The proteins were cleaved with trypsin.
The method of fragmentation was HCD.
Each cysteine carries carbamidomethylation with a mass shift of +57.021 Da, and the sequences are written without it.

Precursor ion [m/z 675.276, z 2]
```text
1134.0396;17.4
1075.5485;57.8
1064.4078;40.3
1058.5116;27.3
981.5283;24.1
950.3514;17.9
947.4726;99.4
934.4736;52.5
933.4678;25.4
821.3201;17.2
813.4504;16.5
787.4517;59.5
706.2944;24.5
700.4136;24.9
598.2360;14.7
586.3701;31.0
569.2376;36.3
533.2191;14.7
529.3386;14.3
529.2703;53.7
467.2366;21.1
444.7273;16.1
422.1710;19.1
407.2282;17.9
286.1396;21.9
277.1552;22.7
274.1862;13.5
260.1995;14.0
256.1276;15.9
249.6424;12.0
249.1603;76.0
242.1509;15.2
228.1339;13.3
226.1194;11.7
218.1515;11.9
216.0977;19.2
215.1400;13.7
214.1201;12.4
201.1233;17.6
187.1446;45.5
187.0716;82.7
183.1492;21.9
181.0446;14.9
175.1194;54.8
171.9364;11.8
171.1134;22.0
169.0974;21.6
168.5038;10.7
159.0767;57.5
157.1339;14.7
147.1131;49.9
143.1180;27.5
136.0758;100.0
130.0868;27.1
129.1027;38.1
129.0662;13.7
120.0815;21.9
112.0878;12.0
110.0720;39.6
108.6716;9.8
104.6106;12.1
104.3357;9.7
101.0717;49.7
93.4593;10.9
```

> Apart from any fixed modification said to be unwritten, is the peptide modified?
No reportable modification.

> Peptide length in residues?
Residue count: 11.

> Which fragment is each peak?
{"147.1131": "y1 +K", "422.1710": "y3 +CD", "569.2376": "y4 +F", "706.2944": "y5 +H", "821.3201": "y6 +D", "950.3514": "y7 +E", "1064.4078": "y8 +N", "187.0716": "b2 +DA", "286.1396": "b3 +V", "129.1027": "y1-H2O", "130.0868": "y1-NH3", "159.0767": "a2", "110.0720": "imm(H)", "120.0815": "imm(F)"}

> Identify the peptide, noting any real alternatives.
* DAVNEDHFCDK [99%]

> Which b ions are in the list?
b2 and b3.